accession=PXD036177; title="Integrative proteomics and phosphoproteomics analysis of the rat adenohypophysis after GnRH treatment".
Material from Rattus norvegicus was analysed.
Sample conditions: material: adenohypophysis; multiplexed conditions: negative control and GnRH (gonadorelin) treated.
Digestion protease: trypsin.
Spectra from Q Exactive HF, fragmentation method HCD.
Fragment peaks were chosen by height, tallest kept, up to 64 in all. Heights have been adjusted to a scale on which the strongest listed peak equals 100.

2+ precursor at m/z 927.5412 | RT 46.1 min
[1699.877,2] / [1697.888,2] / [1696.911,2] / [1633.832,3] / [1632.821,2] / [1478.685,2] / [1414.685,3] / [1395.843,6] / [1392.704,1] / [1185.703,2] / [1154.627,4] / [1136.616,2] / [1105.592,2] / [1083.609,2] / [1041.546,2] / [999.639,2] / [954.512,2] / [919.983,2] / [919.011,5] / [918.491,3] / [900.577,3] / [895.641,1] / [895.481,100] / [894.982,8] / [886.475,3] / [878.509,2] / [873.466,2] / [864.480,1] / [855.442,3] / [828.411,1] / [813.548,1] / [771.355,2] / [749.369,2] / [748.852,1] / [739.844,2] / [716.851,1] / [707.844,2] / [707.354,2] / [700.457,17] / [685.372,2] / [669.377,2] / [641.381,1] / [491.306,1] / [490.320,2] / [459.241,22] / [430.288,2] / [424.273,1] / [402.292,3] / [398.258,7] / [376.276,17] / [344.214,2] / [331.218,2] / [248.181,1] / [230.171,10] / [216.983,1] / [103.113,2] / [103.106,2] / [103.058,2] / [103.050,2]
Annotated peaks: 376.276 [y1] | 490.320 [y2] | 700.457 [y4] | 813.548 [y5] | 900.577 [y6] | 999.639 [y7] | 1185.703 [y9] | 1395.843 [y11] | 344.214 [b1] | 459.241 [b2] | 669.377 [b4] | 855.442 [b6] | 954.512 [b7] | 1041.546 [b8] | 1154.627 [b9] | 641.381 [y10-NH3^2] | 1136.616 [b9-H2O] | 230.171 [tag ion]
Candidate sequences:
1. (+229.16)-NDPIGEVSIPLNK(+229.16) | 0.99
Elemental formula: C77[13C]8H142N18[15N]2O25
Matched intensity: 34%
Cleavages seen: 9 of 12
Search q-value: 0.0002
Species: Rattus norvegicus
Order taken from the database: P3-I4, G5-E6, P10-L11